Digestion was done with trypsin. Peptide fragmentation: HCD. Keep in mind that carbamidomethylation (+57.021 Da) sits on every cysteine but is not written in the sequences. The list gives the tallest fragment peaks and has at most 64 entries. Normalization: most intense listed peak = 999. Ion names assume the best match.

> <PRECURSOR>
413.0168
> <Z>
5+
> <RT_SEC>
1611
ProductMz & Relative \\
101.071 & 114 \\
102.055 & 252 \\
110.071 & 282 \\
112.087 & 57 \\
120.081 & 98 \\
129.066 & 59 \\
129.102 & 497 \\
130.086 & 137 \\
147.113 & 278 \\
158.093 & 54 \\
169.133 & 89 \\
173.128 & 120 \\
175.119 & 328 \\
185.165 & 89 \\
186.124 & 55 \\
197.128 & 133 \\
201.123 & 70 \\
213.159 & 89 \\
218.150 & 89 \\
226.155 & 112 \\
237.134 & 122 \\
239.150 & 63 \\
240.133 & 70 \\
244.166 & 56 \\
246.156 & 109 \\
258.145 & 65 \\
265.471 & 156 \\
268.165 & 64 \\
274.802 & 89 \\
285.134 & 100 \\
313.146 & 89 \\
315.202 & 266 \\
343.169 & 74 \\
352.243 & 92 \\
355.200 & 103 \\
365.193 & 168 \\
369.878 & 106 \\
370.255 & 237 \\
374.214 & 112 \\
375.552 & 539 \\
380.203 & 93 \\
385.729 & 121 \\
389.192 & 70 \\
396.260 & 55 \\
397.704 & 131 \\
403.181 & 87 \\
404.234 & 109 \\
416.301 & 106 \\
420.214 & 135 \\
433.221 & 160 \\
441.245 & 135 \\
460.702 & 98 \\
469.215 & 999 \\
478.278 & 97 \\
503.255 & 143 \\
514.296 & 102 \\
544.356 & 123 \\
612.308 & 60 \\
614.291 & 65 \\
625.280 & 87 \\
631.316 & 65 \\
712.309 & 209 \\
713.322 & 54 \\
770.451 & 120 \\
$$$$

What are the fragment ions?
101.071 (immonium Q) | 102.055 (immonium E) | 110.071 (immonium H) | 112.087 (immonium R-NH3) | 129.102 (y1-H2O) | 130.086 (y1-NH3) | 147.113 (y1) | 274.802 (b7+++) | 313.146 (b8+++) | 343.169 (b6++) | 355.200 (int(PKE)) | 375.552 (y9+++) | 385.729 (y6++) | 416.301 (y3) | 441.245 (y7-H2O++) | 460.702 (b8-NH3++) | 469.215 (b8++) | 514.296 (y8++) | 544.356 (y4) | 770.451 (y6)

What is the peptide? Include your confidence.
RRGEEGHDPKEPEQLRK 0.99

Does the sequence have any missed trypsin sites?
4 (after R1, R2, K10 and R16).